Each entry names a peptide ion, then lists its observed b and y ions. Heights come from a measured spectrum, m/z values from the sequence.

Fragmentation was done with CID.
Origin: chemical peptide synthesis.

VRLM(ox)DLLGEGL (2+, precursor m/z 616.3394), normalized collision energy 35
189.123 12 y2
256.177 3 b2
318.166 3 y3
375.187 27 y4
429.249 3 b7(2+)
457.760 4 b8(2+)
488.271 19 y5
516.296 10 b4
522.281 54 b9(2+)
550.792 49 b10(2+)
601.356 4 y6
631.323 6 b5
716.383 5 y7
744.407 30 b6
857.491 100 b7
914.513 15 b8
976.502 6 y9
1043.555 43 b9
1100.577 7 b10

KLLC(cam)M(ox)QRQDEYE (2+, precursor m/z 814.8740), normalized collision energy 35
311.124 6 y2
555.193 6 y4
595.294 41 b9(2+)
659.816 65 b10(2+)
741.347 100 b11(2+)
750.827 29 y11(2+)
839.353 12 y6
946.496 6 b7
967.412 6 y7
1114.447 12 y8
1189.582 6 b9
1274.478 12 y9
1387.562 18 y10
1500.646 6 y11

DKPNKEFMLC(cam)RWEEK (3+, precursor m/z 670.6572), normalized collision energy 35
244.129 1 b2
276.155 3 y2
583.320 1 b5
591.277 1 y4
632.297 59 b10(2+)
649.805 6 y9(2+)
714.326 3 y10(2+)
747.378 2 y5
778.373 4 y11(2+)
803.387 2 b12(2+)
835.395 5 y12(2+)
859.431 6 b7
867.908 17 b13(2+)
883.921 100 y13(2+)
907.409 1 y6
932.429 7 b14(2+)
1020.493 1 y7

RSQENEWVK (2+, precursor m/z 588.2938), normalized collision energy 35
244.140 9 b2
246.181 14 y2
372.199 5 b3
372.667 5 b6(2+)
402.698 2 y6(2+)
432.261 27 y3
465.707 14 b7(2+)
466.727 7 y7(2+)
501.242 25 b4
510.243 5 y8(2+)
515.241 9 b8(2+)
561.303 18 y4
615.284 9 b5
675.346 11 y5
744.327 89 b6
804.389 2 y6
930.406 73 b7
932.447 11 y7
1019.479 7 y8
1029.475 100 b8

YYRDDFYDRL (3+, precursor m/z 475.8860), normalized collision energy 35
283.650 20 y4(2+)
288.203 7 y2
299.635 18 b4(2+)
327.134 5 b2
357.148 32 b5(2+)
403.230 67 y3
430.682 20 b6(2+)
483.235 2 b3
512.214 6 b7(2+)
550.262 38 y8(2+)
566.293 100 y4
569.727 2 b8(2+)
598.262 3 b4
631.794 37 y9(2+)
647.778 4 b9(2+)
713.362 24 y5
828.389 1 y6
860.357 21 b6

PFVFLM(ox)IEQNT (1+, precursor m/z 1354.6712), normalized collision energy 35
491.210 3 y4
604.349 11 b5
751.385 41 b6
864.469 65 b7
993.511 60 b8
1011.482 7 y8
1110.550 3 y9
1121.570 66 b9
1235.613 100 b10

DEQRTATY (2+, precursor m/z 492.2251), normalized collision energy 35
182.081 46 y1
245.077 16 b2
265.122 4 b4(2+)
283.129 69 y2
351.164 1 b6(2+)
354.166 4 y3
370.190 6 y6(2+)
373.135 4 b3
401.688 28 b7(2+)
434.712 3 y7(2+)
455.214 9 y4
529.237 18 b4
611.315 16 y5
630.284 10 b5
701.321 91 b6
739.373 30 y6
802.369 100 b7

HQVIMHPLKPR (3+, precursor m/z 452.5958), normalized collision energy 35
175.119 2 y1
183.100 6 b3(2+)
266.125 8 b2
272.172 6 y2
305.705 95 y5(2+)
365.193 5 b3
374.235 35 y6(2+)
400.267 20 y3
422.218 2 b7(2+)
439.755 6 y7(2+)
478.277 5 b4
496.297 9 y8(2+)
513.351 15 y4
542.808 2 b9(2+)
545.831 42 y9(2+)
591.334 3 b10(2+)
609.318 66 b5
610.404 100 y5
746.377 28 b6
747.462 13 y6
878.503 2 y7
991.587 1 y8

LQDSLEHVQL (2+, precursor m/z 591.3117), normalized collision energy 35
242.150 29 b2
260.160 7 y2
357.177 10 b3
359.229 3 y3
412.201 1 b7(2+)
444.209 4 b4
461.735 10 b8(2+)
470.740 17 y8(2+)
496.288 11 y4
525.764 100 b9(2+)
534.770 29 y9(2+)
557.293 6 b5
625.330 13 y5
686.336 3 b6
738.414 6 y6
823.394 7 b7
825.446 14 y7
922.463 29 b8
940.473 80 y8
1050.521 6 b9
1068.532 2 y9

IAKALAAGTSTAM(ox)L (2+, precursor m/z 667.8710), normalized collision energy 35
279.137 28 y2
313.223 7 b3
350.174 11 y3
384.261 22 b4
451.222 9 y4
493.287 2 b11(2+)
497.345 58 b5
528.806 3 b12(2+)
538.254 24 y5
568.382 74 b6
575.810 10 y12(2+)
602.324 24 b13(2+)
611.329 18 y13(2+)
639.302 100 y6
696.440 79 b8
767.360 82 y8
797.488 37 b9
838.398 78 y9
884.520 12 b10
951.482 9 y10
985.568 14 b11
1022.519 15 y11
1056.605 40 b12
1150.614 6 y12
1203.640 1 b13

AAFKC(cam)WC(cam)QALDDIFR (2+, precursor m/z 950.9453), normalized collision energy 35
322.187 5 y2
418.245 5 b4
425.227 1 y7(2+)
435.271 29 y3
550.298 44 y4
562.244 2 b9(2+)
578.276 17 b5
665.325 23 y5
676.300 1 b11(2+)
733.813 3 b12(2+)
742.326 3 y11(2+)
764.355 12 b6
778.409 23 y6
790.355 1 b13(2+)
806.374 40 y12(2+)
849.446 30 y7
879.908 45 y13(2+)
915.427 10 y14(2+)
924.385 11 b7
977.505 19 y8
1052.444 9 b8
1123.481 10 b9
1137.536 54 y9
1236.565 14 b10
1323.615 71 y10
1351.592 37 b11
1466.619 31 b12
1483.646 100 y11
1579.703 7 b13
1611.741 4 y12
1726.772 6 b14

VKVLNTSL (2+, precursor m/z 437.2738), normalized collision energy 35
132.102 13 y1
219.134 31 y2
220.665 2 b4(2+)
228.171 55 b2
320.182 44 y3
327.239 13 b3
328.211 3 b6(2+)
371.727 17 b7(2+)
387.740 1 y7(2+)
440.323 49 b4
547.309 15 y5
554.366 40 b5
646.377 100 y6
655.414 25 b6
742.446 69 b7
774.472 8 y7

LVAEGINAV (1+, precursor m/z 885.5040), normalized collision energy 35
284.197 1 b3
303.166 2 y3
413.239 3 b4
470.261 8 b5
473.272 5 y5
583.345 34 b6
602.314 23 y6
673.352 32 y7
697.388 22 b7
768.425 100 b8

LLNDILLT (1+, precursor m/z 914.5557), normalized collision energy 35
346.234 2 y3
456.245 16 b4
459.318 3 y4
569.329 35 b5
682.413 81 b6
688.388 4 y6
795.497 100 b7
801.472 2 y7